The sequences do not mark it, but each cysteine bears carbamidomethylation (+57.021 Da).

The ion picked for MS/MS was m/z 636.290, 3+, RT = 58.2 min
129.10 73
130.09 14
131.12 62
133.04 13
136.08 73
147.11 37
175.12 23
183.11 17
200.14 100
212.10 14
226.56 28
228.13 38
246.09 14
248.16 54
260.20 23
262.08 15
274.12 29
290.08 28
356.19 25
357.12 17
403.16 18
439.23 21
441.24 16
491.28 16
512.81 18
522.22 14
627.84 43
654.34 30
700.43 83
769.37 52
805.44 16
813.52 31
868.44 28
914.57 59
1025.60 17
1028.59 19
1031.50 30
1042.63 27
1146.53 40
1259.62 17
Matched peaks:
y1: 147.11
y2: 248.16
y4: 491.28
y5: 654.34
y6: 769.37
y7: 868.44
y8: 1031.50
y9: 1146.53
y10: 1259.62
b2: 274.12
b3: 403.16
y1-18: 129.10
y1-17: 130.09
internal-DYKD: 522.22
imm C(cam): 133.04
imm Y: 136.08
Best candidate: LCEMNLDYVDYKDTK
Confidence in the match: 98%
Modifications: only the fixed ones | Formula: C82H127N19O29S2 | Monoisotopic mass: 1905.8489 Da | Bond coverage: 11 of 14 | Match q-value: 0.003 | Taxon: Fervidobacterium pennivorans | Order taken from the database: L1-C2, M4-N5, K12-D13
Probable second peptide in the scan: NLQTIGGGVAVIK [z=2] - b2 228.13, y2 260.20, b3 356.19, y8 700.43, y9 813.52, y10 914.57, y11 1042.63

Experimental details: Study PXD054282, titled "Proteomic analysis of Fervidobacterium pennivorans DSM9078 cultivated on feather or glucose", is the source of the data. Sample source (organism): Fervidobacterium pennivorans DSM 9078. Digestion enzyme: trypsin. Mass spectrometer used: Orbitrap Exploris 480.